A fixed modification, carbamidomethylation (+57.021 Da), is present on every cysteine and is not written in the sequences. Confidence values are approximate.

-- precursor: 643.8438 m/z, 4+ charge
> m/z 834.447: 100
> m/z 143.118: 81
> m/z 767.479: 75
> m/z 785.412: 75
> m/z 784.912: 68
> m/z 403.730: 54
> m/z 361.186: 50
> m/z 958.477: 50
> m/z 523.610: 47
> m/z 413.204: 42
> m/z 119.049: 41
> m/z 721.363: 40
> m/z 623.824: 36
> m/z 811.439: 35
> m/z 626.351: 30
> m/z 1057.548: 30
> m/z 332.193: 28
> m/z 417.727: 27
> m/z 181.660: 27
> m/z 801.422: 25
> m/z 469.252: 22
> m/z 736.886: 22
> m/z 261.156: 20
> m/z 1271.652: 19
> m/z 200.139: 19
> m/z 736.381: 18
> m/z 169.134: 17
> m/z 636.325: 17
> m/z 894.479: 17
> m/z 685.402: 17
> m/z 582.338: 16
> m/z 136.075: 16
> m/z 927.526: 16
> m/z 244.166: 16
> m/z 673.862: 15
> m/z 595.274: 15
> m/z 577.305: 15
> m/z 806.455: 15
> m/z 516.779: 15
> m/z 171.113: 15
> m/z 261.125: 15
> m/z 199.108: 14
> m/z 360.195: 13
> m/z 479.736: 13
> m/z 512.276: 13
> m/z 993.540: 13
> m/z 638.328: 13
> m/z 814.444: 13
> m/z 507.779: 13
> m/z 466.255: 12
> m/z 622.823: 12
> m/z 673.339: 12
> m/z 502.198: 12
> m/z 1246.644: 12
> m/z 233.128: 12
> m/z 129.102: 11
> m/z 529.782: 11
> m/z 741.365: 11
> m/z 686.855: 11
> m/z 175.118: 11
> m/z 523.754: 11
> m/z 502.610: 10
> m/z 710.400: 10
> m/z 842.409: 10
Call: GIPVATHASGIPTVDVVM[Oxidation]TQLHAGGK [99%]
Mods: oxidation on M18 | Chemical formula: C112H186N32O35S | Precursor mass error: -0.7 ppm | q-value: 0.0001 | Protein: DNA gyrase subunit B (gyrB, P9WG45) | Residues: 83-108 | Organism: Mycobacterium tuberculosis | Measured neutral mass: 2571.346 Da
Matched peaks: 129.102 -> y1-H2O, 143.118 -> a2, 171.113 -> b2, 199.108 -> int(PT), 261.156 -> y3, 332.193 -> y4, 413.204 -> int(PTVD), 417.727 -> b9++, 469.252 -> y5, 512.276 -> int(PTVDV), 523.610 -> y15+++, 582.338 -> y6, 636.325 -> y12++, 710.400 -> y7, 736.381 -> y14++, 736.886 -> y14++ M+1, 784.912 -> y15++, 785.412 -> y15++ M+1, 801.422 -> y24+++, 806.455 -> a9, 811.439 -> y8, 834.447 -> b9, 894.479 -> y9-CH4SO, 958.477 -> y9, 1057.548 -> y10, 1271.652 -> y12

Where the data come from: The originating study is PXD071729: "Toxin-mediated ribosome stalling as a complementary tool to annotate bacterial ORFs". The sample was obtained from Mycobacterium tuberculosis H37Rv. For digestion, trypsin was used. MS/MS acquired on Orbitrap Eclipse.